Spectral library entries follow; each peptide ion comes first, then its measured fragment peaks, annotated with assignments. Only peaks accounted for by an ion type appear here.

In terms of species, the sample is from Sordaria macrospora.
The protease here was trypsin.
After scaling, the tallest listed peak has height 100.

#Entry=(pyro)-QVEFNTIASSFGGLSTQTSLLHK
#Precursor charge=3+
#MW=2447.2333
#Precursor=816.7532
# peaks
(183.113, 30) [a2]; (185.128, 5) [internal IA]; (187.144, 7) [internal TI-28]; (197.128, 6) [internal TI-18]; (198.088, 6) [internal NT-18];
(211.107, 28) [b2]; (215.139, 7) [internal TI]; (216.098, 26) [internal NT]; (249.123, 6) [internal EF-28]; (259.108, 7) [internal EF-18];
(262.119, 20) [internal FN]; (266.162, 11) [y2-18]; (277.118, 8) [internal EF]; (284.171, 33) [y2]; (312.156, 7) [a3];
(340.150, 42) [b3]; (345.156, 10) [internal FNT-18]; (363.166, 8) [internal FNT]; (397.257, 15) [y3]; (459.220, 6) [a4];
(487.216, 9) [b4]; (510.340, 7) [y4]; (597.370, 16) [y5]; (601.265, 7) [b5]; (684.298, 65) [b6-18];
(698.421, 28) [y6]; (702.309, 36) [b6]; (773.400, 4) [y15-17^2+]; (797.373, 16) [b7-18]; (809.443, 9) [y7-17];
(826.474, 20) [y7]; (868.427, 6) [b8-18]; (869.407, 8) [b8-17]; (927.526, 36) [y8]; (1014.555, 100) [y9];
(1184.659, 20) [y11]; (1223.664, 4) [y12-18]; (1224.648, 6) [y12-17]; (1241.682, 91) [y12]; (1303.586, 5) [b13-18];
(1388.749, 33) [y13]; (1475.781, 24) [y14]; (1746.933, 24) [y17]; (1847.968, 14) [y18]; (1945.001, 13) [y19-17]
Certainty: 99%

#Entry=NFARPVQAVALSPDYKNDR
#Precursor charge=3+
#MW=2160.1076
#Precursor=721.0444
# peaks
(157.133, 1) [internal AL-28]; (171.113, 1) [internal AV]; (175.119, 10) [y1]; (185.092, 1) [internal SP]; (185.128, 2) [internal AL];
(197.128, 2) [internal PV]; (201.123, 3) [internal LS]; (213.087, 3) [internal PD]; (234.124, 7) [a2]; (262.119, 5) [b2];
(272.161, 2) [internal ALS]; (404.189, 4) [y3]; (489.254, 3) [b4]; (532.286, 4) [y4]; (678.322, 1) [y5-17];
(685.377, 6) [b6]; (695.347, 35) [y5]; (796.406, 2) [b7-17]; (810.375, 13) [y6]; (813.438, 23) [b7];
(856.482, 7) [a8]; (867.439, 10) [b8-17]; (884.474, 91) [b8]; (889.411, 2) [y7-18]; (890.404, 3) [y7-17];
(907.426, 100) [y7]; (955.551, 14) [a9]; (966.511, 3) [b9-17]; (977.433, 2) [y8-17]; (983.543, 37) [b9];
(994.460, 63) [y8]; (1026.584, 7) [a10]; (1054.578, 51) [b10]; (1107.544, 26) [y9]; (1139.670, 5) [a11];
(1161.555, 2) [y10-17]; (1167.661, 10) [b11]; (1178.583, 28) [y10]; (1236.678, 1) [b12-18]; (1237.670, 2) [b12-17];
(1254.690, 10) [b12]; (1277.637, 2) [y11]; (1278.630, 2) [y11 isotope]; (1348.677, 2) [y12]
Certainty: 99%

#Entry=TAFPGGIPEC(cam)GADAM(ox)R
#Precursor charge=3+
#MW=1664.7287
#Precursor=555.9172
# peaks
(120.081, 86) [F immonium]; (133.043, 20) [C(cam) immonium]; (145.097, 33) [a2]; (173.092, 44) [b2]; (212.102, 64) [internal PGG];
(325.187, 51) [internal PGGI]; (329.192, 26) [y3-64]; (387.134, 15) [internal PEC(cam)]; (393.190, 26) [y3]; (508.216, 36) [y4];
(511.705, 41) [y9^2+]; (531.254, 15) [b6]; (572.278, 63) [y6-64]; (579.254, 17) [y5]; (636.276, 62) [y6];
(644.341, 28) [b7]; (732.309, 76) [y7-64]; (796.305, 69) [y7]; (861.355, 23) [y8-64]; (925.345, 21) [y8];
(958.405, 100) [y9-64]; (1022.403, 64) [y9]
Certainty: 99%

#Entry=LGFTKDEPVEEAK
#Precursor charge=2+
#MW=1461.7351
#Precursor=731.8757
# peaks
(102.053, 10) [E immonium]; (120.081, 56) [F immonium]; (129.102, 55) [y1-18]; (130.086, 15) [y1-17]; (147.113, 28) [y1];
(171.113, 11) [b2]; (200.140, 8) [y2-18]; (212.140, 6) [internal TK-18]; (218.150, 53) [y2]; (221.128, 7) [internal FT-28];
(230.149, 17) [internal TK]; (249.123, 8) [internal FT]; (259.094, 4) [internal EE]; (306.146, 8) [internal GFT]; (318.181, 17) [b3];
(326.172, 4) [internal EPV]; (329.181, 15) [y3-18]; (347.192, 20) [y3]; (391.235, 5) [a4]; (401.217, 10) [b4-18];
(419.228, 9) [b4]; (455.213, 6) [internal EPVE]; (458.225, 8) [y4-18]; (476.237, 16) [y4]; (522.762, 4) [y9^2+];
(526.252, 4) [internal PVEEA]; (547.327, 5) [b5]; (573.287, 13) [y10^2+]; (575.302, 3) [y5]; (644.334, 7) [b6-18];
(646.820, 10) [y11^2+]; (654.343, 3) [y6-18]; (662.348, 15) [b6]; (672.355, 55) [y6]; (675.329, 18) [y12^2+];
(722.868, 10) [precursor-18^2+]; (773.380, 5) [b7-18]; (783.380, 19) [y7-18]; (791.391, 31) [b7]; (801.396, 28) [y7];
(888.438, 3) [b8]; (898.412, 5) [y8-18]; (916.425, 100) [y8]; (987.511, 24) [b9]; (1044.519, 59) [y9];
(1098.543, 5) [b10-18]; (1116.550, 21) [b10]; (1127.554, 4) [y10-18]; (1145.572, 40) [y10]; (1316.633, 16) [b12]
Certainty: 99%

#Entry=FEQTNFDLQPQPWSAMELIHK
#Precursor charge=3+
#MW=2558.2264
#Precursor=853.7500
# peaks
(249.123, 31) [a2]; (266.161, 19) [y2-18]; (277.118, 24) [b2]; (284.171, 26) [y2]; (405.174, 19) [b3];
(620.269, 13) [b5]; (702.294, 9) [internal PWSAME]; (767.338, 12) [b6]; (770.412, 15) [y6]; (841.457, 20) [y7];
(882.357, 29) [b7]; (928.489, 71) [y8]; (1106.481, 13) [b9-17]; (1114.566, 24) [y9]; (1123.506, 14) [b9];
(1193.619, 11) [y10-18]; (1194.601, 12) [y10-17]; (1211.624, 100) [y10]; (1436.740, 57) [y12]
Certainty: 99%

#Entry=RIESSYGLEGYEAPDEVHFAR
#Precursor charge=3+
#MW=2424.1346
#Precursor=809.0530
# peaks
(175.118, 5) [y1]; (187.071, 3) [internal EG]; (193.097, 8) [internal YG-28]; (213.088, 2) [internal PD]; (221.092, 5) [internal YG];
(246.155, 2) [y2]; (293.111, 4) [internal YE]; (342.129, 3) [internal PDE]; (350.134, 4) [internal EGY]; (393.224, 5) [y3];
(399.234, 2) [b3]; (485.741, 17) [y8^2+]; (518.260, 2) [b9^2+]; (521.257, 5) [y9^2+]; (530.285, 11) [y4];
(546.766, 2) [b10^2+]; (578.253, 2) [internal PDEVH]; (629.348, 8) [y5]; (725.325, 2) [internal PDEVHF]; (736.361, 8) [b6];
(758.403, 11) [y6]; (793.384, 24) [b7]; (873.411, 9) [y7]; (878.468, 7) [a8]; (906.467, 25) [b8];
(970.474, 100) [y8]; (1035.505, 24) [b9]; (1041.511, 37) [y9]; (1074.508, 10) [b10-18]; (1092.532, 49) [b10];
(1152.537, 4) [y10-18]; (1170.554, 23) [y10]; (1227.595, 2) [a11]; (1255.601, 12) [b11]; (1333.604, 2) [y11];
(1384.636, 21) [b12]; (1390.622, 9) [y12]; (1455.665, 12) [b13]; (1519.664, 2) [y13]
Certainty: 99%